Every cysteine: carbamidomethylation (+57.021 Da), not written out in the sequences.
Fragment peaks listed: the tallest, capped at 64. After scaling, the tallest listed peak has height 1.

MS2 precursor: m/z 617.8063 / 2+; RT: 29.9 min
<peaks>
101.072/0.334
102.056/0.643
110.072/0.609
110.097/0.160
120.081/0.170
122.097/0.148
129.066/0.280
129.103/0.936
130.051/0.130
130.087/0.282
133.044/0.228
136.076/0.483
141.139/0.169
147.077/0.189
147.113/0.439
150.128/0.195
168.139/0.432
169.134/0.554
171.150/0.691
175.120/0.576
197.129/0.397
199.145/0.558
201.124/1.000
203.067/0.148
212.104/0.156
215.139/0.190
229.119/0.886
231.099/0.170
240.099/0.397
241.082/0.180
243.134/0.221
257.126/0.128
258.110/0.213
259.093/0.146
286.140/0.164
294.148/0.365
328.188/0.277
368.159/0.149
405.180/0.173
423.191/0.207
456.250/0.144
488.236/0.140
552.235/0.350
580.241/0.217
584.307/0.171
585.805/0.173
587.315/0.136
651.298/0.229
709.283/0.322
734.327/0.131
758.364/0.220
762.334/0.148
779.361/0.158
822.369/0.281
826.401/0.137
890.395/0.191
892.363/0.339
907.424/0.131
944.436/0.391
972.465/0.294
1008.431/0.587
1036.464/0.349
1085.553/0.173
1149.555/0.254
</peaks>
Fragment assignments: no ion series assigned
Putative peptide: no confident match

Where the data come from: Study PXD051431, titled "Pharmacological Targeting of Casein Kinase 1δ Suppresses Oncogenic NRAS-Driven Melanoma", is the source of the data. The sample material stems from Homo sapiens. The study asks how oncogenic NRAS Q61 mutants are stabilised in melanoma and identifies CK1δ and the deubiquitinase USP46 as regulators. Tandem affinity purification coupled to mass spectrometry was used to find interactors of FLAG-S-tagged NRAS Q61R and USP46, compared with an empty vector control, in melanoma cells. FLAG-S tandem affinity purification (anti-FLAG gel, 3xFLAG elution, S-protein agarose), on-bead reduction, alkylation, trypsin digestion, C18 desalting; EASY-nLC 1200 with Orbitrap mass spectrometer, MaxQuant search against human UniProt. Sample conditions: strain: SK-MEL-103; material: cells; treatment: bait: FLAG-S-NRAS Q61R; extract: tandem affinity purification (anti-FLAG then S-protein). Digest: trypsin. Instrument: Q Exactive; fragmentation: HCD.